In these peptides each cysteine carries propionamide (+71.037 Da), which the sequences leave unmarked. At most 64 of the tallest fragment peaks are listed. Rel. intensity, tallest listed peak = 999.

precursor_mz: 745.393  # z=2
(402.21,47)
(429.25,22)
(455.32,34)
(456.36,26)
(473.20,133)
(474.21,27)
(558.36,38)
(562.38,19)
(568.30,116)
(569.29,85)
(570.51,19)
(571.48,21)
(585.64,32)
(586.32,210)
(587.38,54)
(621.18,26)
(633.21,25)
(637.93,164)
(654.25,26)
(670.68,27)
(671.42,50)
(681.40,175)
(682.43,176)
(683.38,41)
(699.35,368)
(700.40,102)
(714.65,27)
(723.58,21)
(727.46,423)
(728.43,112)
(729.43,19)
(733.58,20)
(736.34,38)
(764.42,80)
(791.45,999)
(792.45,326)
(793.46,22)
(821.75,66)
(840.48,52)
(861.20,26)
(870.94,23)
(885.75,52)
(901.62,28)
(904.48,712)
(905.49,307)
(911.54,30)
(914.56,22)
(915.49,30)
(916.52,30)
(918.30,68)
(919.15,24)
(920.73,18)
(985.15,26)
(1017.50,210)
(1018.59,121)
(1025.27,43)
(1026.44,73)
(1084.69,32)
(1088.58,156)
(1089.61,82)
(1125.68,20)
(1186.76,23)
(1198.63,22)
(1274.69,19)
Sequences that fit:
1) NTWAILPYNIER (prob. 99%)
Formula: C69H104N18O19
Monoisotopic mass: 1488.7725 Da
Share of listed intensity explained: 73%
Neutral mass: 1488.771 Da
Order taken from the database: N1-T2, P7-I10, E11-R12
Identified fragments: 791.45 [y6], 904.48 [y7], 699.35 [b6], 792.45 [y6 isotope], 905.49 [y7 isotope], 1017.50 [y8], 586.32 [b5], 682.43 [b6-NH3], 681.40 [b6-H2O], 637.93 [y10^2], 1088.58 [y9], 473.20 [b4], 1018.59 [y8 isotope], 568.30 [b5-H2O], 700.40 [b6 isotope], 1089.61 [y9 isotope], 587.38 [b5 isotope], 671.42 [a6], 402.21 [b3], 683.38 [b6-NH3 isotope], 736.34 [p-H2O^2], 558.36 [a5], 455.32 [b4-H2O], 474.21 [b4 isotope], 1186.76 [b10], 1274.69 [y10]

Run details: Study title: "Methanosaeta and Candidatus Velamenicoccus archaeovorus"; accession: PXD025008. The sample: run type: fraction series; organism: Methanosaeta and Candidatus Velamenicoccus archaeovorus (enrichment culture); material: cells; medium: methanogenic medium with limonene as carbon source; extract: 10 000 S pellet (10kS cells); fraction: gel slice 02. Cleavage enzyme: trypsin. The instrument was LTQ Orbitrap Velos, and the fragmentation method was CID. Fragment masses are of low resolution, good to about 0.5 m/z.